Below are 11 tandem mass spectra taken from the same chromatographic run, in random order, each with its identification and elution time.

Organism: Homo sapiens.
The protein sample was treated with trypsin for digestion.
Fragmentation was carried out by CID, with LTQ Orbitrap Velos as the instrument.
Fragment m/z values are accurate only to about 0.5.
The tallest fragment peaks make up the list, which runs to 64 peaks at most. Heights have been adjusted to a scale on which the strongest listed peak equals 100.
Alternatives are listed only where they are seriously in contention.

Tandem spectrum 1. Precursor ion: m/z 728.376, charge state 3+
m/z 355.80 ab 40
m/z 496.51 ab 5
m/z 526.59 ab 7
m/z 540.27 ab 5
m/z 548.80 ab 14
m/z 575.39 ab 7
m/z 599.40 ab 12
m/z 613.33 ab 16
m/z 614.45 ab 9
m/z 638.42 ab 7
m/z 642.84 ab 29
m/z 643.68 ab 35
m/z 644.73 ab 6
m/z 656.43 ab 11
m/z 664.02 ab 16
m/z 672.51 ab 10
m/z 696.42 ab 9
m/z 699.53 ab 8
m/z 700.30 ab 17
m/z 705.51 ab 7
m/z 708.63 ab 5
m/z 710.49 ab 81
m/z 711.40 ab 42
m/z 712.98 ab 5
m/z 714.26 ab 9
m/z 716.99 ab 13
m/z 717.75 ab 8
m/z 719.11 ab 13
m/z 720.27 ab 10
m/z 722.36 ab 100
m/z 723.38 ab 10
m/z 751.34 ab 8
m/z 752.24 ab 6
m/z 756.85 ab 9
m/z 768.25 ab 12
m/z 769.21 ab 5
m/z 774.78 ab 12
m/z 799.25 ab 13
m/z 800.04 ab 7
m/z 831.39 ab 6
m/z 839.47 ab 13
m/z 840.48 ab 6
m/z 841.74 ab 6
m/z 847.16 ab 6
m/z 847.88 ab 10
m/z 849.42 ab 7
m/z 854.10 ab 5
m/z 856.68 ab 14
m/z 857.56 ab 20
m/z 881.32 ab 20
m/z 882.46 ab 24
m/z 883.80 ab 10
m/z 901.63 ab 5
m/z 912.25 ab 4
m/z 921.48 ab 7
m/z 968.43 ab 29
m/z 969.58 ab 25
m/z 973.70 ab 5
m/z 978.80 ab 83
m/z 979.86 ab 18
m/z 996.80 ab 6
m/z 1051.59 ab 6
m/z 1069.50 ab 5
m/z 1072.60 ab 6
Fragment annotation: y5 = 613.33; y6 = 710.49; y6 2+ = 355.80; y7 = 839.47; y8 = 968.43; y9 2+ = 548.80; y11 2+ = 642.84; y12 2+ = 699.53; y15 2+ = 856.68; y17 2+ = 978.80; b16 2+ = 883.80; b7-H2O = 768.25; b8-NH3 = 882.46; b10-H2O = 1069.50; b12-H2O 2+ = 664.02; y10 2+ or b11-H2O 2+ = 599.40; parent-H2O 3+ = 722.36; y6 M+1 = 711.40; b7-H2O M+1 = 769.21; y7 M+1 = 840.48
Peptide call: QVDENSLISTKEEPPVLER
Estimated probability: 99%
Retention time: 51.7 min

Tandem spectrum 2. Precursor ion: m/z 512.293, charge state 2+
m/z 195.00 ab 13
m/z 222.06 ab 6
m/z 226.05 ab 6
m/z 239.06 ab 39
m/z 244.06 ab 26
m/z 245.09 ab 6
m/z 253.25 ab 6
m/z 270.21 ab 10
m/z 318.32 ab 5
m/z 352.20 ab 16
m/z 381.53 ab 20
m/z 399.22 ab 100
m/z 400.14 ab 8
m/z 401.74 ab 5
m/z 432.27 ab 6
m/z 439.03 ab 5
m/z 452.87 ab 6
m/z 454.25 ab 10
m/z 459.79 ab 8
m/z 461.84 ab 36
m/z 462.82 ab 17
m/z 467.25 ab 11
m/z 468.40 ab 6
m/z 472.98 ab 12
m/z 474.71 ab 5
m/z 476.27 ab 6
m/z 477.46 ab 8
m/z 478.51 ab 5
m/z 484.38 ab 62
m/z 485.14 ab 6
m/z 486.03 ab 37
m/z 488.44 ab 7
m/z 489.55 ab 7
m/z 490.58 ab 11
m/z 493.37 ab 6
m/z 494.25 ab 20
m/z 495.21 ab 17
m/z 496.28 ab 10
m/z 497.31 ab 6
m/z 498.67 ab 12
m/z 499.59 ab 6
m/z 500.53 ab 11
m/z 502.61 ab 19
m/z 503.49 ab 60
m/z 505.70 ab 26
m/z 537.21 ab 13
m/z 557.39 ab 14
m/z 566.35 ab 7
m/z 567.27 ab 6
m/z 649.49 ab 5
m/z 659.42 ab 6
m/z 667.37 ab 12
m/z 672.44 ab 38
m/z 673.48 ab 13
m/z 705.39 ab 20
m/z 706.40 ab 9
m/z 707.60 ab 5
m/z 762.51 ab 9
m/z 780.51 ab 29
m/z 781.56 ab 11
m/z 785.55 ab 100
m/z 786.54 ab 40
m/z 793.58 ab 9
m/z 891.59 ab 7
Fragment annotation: y2 = 244.06; y5 = 557.39; y6 = 672.44; y7 = 785.55; y8 2+ = 461.84; b2 = 239.06; b3 = 352.20; b4 = 467.25; b6 = 667.37; b7 = 780.51; b6-H2O = 649.49; b7-H2O = 762.51; parent-H2O 2+ = 503.49; y6 M+1 = 673.48; b7 M+1 = 781.56; y7 M+1 = 786.54
Peptide call: THLDTVLPK
Estimated probability: 99%
Retention time: 41.8 min

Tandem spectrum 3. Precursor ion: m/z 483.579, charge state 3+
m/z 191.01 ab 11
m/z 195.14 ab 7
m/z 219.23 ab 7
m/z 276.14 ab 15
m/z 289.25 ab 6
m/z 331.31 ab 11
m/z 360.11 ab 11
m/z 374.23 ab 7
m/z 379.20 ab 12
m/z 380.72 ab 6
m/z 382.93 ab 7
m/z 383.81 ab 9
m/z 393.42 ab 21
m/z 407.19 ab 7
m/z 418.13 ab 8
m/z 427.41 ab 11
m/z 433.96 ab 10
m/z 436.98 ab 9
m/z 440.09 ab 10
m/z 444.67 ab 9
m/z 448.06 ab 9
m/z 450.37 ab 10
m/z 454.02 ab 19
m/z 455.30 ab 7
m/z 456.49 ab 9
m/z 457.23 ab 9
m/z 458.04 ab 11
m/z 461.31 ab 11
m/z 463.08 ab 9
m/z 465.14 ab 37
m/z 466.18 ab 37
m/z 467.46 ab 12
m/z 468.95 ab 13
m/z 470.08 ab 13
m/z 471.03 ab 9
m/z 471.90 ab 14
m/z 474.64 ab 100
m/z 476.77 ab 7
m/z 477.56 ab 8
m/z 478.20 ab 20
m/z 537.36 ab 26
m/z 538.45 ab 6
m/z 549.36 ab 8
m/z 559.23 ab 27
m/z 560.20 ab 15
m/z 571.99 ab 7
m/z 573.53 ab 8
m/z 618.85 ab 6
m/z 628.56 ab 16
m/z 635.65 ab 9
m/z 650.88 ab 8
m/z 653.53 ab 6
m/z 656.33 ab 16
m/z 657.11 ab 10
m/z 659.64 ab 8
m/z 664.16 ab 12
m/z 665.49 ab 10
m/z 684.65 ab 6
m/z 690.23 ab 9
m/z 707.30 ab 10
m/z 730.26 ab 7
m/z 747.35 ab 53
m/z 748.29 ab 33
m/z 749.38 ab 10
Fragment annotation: y4 = 537.36; y6 2+ = 393.42; y12 2+ = 656.33; b2 = 195.14; b6 = 549.36; b7 = 664.16; y11-H2O 2+ = 618.85; b8-H2O = 747.35; b8-H2O 2+ = 374.23; y4 M+1 = 538.45; b8-H2O M+1 = 748.29
Peptide call: HGPTGVDTFAYKR
Estimated probability: 99%
Retention time: 36.2 min

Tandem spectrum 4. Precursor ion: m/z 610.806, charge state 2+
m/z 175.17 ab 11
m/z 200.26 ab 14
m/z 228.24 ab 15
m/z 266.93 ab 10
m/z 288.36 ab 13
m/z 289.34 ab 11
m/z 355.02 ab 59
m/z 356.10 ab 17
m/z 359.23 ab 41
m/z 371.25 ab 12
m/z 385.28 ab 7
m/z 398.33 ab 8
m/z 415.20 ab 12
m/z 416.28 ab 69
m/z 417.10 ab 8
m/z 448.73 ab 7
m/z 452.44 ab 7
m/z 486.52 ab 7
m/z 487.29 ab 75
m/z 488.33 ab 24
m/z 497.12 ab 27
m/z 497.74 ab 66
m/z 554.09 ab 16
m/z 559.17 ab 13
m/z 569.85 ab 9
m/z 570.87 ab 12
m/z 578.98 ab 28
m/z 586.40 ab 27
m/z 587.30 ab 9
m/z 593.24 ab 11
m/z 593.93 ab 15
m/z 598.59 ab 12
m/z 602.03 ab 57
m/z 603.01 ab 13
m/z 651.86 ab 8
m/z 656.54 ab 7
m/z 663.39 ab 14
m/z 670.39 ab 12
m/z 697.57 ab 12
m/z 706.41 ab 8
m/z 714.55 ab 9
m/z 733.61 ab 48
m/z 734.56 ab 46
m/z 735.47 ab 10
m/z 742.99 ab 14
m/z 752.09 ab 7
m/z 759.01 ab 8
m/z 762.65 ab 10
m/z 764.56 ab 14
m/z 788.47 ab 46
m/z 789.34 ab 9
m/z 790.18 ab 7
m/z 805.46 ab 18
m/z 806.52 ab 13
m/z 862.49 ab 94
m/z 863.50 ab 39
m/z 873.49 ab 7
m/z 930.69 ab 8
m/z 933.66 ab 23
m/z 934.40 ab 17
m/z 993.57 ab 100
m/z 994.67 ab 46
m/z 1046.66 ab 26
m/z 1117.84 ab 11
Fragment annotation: y1 = 175.17; y2 = 288.36; y3 = 416.28; y4 = 487.29; y5 = 586.40; y6 = 733.61; y7 = 862.49; y8 = 993.57; y8 2+ = 497.74; y9 2+ = 554.09; b2 = 228.24; b3 = 359.23; b7 = 805.46; b8 = 933.66; b9 = 1046.66; y3-H2O = 398.33; b7-NH3 = 788.47; a2 = 200.26; a6 = 706.41; parent-H2O 2+ = 602.03; y3 M+1 = 417.10; y5 M+1 = 587.30; b7-NH3 M+1 = 789.34; y7 M+1 = 863.50; y8 M+1 = 994.67
Peptide call: NLMEM(ox)VAQLR
Estimated probability: 99%
Retention time: 58.4 min

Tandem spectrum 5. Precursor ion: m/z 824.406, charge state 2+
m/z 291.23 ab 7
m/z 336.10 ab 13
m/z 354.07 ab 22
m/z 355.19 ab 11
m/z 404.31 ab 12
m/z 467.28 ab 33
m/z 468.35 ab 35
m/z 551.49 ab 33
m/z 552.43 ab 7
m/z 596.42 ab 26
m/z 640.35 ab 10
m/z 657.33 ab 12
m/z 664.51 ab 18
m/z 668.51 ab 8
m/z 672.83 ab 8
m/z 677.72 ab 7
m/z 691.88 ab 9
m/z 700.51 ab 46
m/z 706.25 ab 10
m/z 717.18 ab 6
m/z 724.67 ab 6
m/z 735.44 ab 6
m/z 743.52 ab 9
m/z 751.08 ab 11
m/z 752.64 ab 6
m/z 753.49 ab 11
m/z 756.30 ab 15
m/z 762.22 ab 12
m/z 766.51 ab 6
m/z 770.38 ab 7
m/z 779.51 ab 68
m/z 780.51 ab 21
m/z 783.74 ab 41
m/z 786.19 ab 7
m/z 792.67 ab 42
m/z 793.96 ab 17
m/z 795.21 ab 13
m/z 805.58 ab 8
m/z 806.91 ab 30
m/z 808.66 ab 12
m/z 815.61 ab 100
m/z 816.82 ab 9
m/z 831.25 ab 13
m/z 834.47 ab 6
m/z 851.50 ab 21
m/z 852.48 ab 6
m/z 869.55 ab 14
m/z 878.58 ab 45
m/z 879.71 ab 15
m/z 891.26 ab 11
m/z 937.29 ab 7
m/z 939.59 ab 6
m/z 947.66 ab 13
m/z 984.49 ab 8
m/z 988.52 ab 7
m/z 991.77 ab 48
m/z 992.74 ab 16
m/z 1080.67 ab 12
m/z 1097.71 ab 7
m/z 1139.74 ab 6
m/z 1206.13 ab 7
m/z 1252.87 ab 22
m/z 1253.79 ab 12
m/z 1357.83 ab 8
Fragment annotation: y3 = 291.23; y4 = 404.31; y5 = 551.49; y6 = 664.51; y7 = 779.51; y8 = 878.58; y9 = 991.77; y11 = 1252.87; y12 2+ = 700.51; y13 2+ = 751.08; b5 = 657.33; b6 = 770.38; b7 = 869.55; b8 = 984.49; b9 = 1097.71; b11 = 1357.83; b5-NH3 = 640.35; b6-NH3 = 753.49; b7-H2O = 851.50; b9-NH3 = 1080.67; parent-H2O 2+ = 815.61; y5 M+1 = 552.43; y7 M+1 = 780.51; y8 M+1 = 879.71; y9 M+1 = 992.74; y11 M+1 = 1253.79
Peptide call: FTM(ox)NM(ox)LVDIFLGSK
Estimated probability: 99%
Retention time: 72.7 min

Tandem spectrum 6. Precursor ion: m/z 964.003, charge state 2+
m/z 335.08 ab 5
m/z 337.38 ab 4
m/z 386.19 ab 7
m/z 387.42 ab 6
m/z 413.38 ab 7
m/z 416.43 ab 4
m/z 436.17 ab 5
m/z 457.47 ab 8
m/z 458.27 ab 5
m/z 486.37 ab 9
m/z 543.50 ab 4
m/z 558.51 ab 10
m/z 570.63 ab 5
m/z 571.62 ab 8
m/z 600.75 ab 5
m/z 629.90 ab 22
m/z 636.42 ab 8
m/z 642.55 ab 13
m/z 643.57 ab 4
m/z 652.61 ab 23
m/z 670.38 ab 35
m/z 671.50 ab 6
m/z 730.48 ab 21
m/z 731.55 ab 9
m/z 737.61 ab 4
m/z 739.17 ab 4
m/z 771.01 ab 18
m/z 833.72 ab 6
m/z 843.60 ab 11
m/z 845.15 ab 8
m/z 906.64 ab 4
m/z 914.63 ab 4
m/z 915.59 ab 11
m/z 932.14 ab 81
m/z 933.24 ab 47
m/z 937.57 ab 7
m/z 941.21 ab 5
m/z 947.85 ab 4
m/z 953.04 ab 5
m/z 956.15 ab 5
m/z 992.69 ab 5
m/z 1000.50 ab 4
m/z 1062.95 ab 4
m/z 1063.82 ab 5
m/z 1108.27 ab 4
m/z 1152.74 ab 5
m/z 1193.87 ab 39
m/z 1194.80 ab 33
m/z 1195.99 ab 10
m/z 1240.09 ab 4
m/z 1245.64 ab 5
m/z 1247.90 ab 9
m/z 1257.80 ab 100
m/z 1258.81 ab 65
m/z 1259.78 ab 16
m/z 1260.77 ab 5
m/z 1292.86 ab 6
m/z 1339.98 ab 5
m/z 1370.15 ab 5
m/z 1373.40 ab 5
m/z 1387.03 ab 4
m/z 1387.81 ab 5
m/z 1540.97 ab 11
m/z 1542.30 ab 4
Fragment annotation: y3 = 386.19; y4 = 457.47; y5 = 558.51; y7 = 730.48; y8 = 843.60; y9 = 914.63; y12 = 1257.80; y15 = 1540.97; y15 2+ = 771.01; b5 = 571.62; b6 = 670.38; y13-NH3 = 1339.98; b6-H2O = 652.61; a5 = 543.50; a6 = 642.55; b6 M+1 = 671.50; y7 M+1 = 731.55; y12 M+1 = 1258.81
Peptide call: (pyro)-QKFPSVPVM(ox)ALTATANPR
Estimated probability: 99%
Retention time: 63.4 min

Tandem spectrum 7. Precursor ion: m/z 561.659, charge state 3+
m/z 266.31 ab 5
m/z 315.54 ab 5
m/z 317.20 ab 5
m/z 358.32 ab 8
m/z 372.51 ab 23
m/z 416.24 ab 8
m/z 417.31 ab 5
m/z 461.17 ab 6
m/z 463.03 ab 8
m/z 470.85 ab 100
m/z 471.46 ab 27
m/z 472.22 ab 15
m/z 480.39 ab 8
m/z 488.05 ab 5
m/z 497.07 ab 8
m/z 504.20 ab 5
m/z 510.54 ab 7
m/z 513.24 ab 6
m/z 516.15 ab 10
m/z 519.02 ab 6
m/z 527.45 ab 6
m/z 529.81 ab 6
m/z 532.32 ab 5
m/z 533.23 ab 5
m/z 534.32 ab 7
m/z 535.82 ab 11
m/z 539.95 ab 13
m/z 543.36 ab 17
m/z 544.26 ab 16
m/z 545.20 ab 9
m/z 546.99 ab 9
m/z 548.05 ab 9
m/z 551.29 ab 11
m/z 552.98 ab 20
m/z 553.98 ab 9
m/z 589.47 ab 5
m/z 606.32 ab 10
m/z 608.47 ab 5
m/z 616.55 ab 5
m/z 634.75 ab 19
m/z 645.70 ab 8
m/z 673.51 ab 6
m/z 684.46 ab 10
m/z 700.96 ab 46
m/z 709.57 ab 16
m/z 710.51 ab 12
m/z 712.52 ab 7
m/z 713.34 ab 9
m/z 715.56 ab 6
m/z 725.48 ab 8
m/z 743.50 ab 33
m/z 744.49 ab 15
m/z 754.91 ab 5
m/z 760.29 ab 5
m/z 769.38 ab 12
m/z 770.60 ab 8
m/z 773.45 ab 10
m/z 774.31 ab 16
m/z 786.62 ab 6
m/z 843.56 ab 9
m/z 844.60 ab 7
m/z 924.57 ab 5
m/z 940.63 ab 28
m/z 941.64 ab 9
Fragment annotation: y3 = 317.20; y4 = 416.24; y6 = 673.51; y7 = 786.62; y8 = 843.56; y9 = 940.63; y9 2+ = 470.85; y12 2+ = 645.70; y13 2+ = 709.57; y14 2+ = 773.45; y14 3+ = 516.15; b2 = 266.31; b5 = 606.32; b6 = 743.50; b6 2+ = 372.51; b11 2+ = 634.75; b13 2+ = 712.52; b6-H2O = 725.48; b14 2+ or y7-NH3 = 769.38; b6 M+1 = 744.49; y9 M+1 = 941.64
Peptide call: HKQVIHPGLQEVGLK
Estimated probability: 99%
Retention time: 40.6 min

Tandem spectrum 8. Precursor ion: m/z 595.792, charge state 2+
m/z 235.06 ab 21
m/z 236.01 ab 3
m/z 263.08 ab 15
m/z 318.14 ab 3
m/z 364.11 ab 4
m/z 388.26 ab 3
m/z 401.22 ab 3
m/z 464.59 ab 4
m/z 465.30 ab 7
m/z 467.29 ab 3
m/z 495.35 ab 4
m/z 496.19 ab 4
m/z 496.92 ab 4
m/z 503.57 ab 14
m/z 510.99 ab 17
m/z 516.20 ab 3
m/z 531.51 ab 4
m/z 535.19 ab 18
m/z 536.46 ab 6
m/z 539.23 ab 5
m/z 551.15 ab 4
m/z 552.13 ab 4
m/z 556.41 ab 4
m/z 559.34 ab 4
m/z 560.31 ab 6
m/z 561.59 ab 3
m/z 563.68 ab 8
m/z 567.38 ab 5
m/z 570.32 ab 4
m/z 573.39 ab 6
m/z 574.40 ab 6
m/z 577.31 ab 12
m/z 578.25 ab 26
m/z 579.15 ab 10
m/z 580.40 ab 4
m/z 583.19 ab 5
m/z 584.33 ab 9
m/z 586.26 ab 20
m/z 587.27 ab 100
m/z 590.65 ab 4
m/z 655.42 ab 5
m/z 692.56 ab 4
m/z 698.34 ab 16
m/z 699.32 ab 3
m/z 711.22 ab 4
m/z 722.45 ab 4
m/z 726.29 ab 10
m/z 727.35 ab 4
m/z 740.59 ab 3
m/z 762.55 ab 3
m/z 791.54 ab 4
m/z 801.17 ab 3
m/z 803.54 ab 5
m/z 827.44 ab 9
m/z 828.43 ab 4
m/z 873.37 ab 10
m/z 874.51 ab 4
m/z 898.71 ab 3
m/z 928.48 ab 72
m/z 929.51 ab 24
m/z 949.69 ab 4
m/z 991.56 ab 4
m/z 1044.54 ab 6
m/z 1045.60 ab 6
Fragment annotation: y3 = 388.26; y4 = 535.19; y5 = 698.34; y6 = 827.44; y7 = 928.48; b2 = 263.08; b3 = 364.11; b8 = 1044.54; a2 = 235.06; parent-H2O 2+ = 587.27; y5 M+1 = 699.32; y6 M+1 = 828.43; y7 M+1 = 929.51
Peptide call: YVTEYM(ox)LQK
Estimated probability: 98%
Retention time: 39.3 min

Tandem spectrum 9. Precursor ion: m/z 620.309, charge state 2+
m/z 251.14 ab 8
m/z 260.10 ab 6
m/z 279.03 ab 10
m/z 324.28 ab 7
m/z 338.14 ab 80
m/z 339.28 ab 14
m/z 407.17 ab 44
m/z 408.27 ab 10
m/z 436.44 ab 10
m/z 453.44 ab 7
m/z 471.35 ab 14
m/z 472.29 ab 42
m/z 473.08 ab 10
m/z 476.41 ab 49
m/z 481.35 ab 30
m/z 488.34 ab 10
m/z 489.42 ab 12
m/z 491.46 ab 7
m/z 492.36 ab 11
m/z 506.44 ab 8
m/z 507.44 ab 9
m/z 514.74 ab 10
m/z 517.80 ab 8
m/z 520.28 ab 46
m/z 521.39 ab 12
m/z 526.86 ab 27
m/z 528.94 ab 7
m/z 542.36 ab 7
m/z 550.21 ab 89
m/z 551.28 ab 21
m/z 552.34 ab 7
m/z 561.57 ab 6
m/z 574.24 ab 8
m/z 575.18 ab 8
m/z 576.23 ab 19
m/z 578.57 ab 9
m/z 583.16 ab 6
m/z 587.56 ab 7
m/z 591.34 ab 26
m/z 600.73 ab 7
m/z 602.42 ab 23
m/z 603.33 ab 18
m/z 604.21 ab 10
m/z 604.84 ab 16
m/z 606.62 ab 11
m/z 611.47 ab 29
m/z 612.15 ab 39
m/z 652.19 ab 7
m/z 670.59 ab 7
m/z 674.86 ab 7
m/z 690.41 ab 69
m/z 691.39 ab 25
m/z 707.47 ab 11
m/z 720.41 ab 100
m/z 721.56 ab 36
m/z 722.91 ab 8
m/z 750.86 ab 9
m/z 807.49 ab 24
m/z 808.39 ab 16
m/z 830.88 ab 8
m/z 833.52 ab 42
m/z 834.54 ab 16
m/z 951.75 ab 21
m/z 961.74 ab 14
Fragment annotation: y2 = 338.14; y4 = 550.21; y6 = 720.41; y7 = 833.52; y8 2+ = 481.35; b2 = 279.03; b3 = 407.17; b4 = 520.28; b6 = 690.41; a2 = 251.14; a4 = 492.36; a5 = 591.34; parent-H2O 2+ = 611.47; parent-NH3 2+ = 612.15; b3 M+1 = 408.27; b4 M+1 = 521.39; y4 M+1 = 551.28; b6 M+1 = 691.39; y6 M+1 = 721.56; y7 M+1 = 834.54
Peptide call: FMQIVAPDYR
Estimated probability: 99%
Retention time: 55.3 min

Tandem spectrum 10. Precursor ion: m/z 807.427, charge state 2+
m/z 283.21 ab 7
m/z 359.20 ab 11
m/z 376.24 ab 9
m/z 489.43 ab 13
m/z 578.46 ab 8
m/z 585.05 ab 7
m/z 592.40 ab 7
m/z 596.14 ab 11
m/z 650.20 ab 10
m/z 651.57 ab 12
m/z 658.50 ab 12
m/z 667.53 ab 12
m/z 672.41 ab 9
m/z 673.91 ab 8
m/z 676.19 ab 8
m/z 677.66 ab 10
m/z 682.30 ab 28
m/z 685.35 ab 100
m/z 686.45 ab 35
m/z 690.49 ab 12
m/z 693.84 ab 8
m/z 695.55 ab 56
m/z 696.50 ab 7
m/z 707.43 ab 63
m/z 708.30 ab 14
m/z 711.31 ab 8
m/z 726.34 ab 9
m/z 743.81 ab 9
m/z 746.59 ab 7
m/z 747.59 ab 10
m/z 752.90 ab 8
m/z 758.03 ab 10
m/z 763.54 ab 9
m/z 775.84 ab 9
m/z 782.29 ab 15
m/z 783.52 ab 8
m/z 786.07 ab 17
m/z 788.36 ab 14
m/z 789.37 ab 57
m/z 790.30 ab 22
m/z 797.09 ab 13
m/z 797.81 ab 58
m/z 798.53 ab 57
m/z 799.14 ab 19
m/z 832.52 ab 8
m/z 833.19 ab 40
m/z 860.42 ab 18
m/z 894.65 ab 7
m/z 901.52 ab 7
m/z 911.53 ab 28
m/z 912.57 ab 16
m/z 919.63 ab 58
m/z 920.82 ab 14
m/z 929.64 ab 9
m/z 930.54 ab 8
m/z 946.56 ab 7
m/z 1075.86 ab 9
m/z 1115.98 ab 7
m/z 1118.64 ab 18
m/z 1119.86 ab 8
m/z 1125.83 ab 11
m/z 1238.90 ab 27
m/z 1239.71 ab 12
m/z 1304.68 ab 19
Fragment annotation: y3 = 376.24; y4 = 489.43; y6 = 685.35; y7 = 832.52; y8 = 919.63; y10 = 1075.86; b9 = 929.64; b11 = 1125.83; b12 = 1238.90; b6-H2O = 578.46; b9-H2O = 911.53; y6-H2O or a7 = 667.53; b7 or y13 2+ = 695.55; parent-H2O 2+ = 798.53; y6 M+1 = 686.45; y8 M+1 = 920.82; b12 M+1 = 1239.71
Peptide call: (pyro)-QLLNSGVSM(ox)PVIQTK
Estimated probability: 99%
Retention time: 59.5 min

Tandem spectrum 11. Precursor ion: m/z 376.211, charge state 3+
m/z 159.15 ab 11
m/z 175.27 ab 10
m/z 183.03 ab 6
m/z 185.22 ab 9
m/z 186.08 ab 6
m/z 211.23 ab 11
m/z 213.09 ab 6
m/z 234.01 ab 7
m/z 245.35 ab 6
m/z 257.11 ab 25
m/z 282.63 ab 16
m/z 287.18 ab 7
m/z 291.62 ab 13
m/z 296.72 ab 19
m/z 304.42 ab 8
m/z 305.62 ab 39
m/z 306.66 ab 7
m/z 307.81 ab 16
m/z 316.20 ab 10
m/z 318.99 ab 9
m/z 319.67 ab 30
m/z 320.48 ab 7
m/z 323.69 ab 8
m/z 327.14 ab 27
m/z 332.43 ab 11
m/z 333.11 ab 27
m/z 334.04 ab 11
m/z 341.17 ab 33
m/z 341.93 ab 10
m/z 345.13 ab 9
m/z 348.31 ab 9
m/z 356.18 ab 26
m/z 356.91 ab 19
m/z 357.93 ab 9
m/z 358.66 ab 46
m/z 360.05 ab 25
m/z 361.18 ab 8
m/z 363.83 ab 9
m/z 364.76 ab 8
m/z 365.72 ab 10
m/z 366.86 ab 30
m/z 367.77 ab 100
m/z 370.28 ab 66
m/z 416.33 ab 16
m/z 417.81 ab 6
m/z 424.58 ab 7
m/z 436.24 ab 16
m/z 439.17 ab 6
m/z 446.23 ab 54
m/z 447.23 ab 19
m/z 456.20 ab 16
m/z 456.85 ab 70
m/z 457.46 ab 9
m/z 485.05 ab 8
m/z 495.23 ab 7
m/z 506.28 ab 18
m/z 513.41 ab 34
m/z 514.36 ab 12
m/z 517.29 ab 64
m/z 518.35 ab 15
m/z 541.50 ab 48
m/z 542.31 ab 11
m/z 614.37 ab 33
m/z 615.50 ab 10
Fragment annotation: y2 = 333.11; y3 = 446.23; y4 = 517.29; y5 = 614.37; y5 2+ = 307.81; y6 2+ = 356.18; y8 2+ = 485.05; y9 2+ = 513.41; b3 = 287.18; b4 = 416.33; b5 2+ = 257.11; b6 2+ = 305.62; b7 2+ = 341.17; y2-NH3 = 316.20; b5-H2O = 495.23; parent-H2O 3+ = 370.28; y3 M+1 = 447.23; y4 M+1 = 518.35; y5 M+1 = 615.50
Peptide call: TGKEPPAIWK
Estimated probability: 99%
Retention time: 40.7 min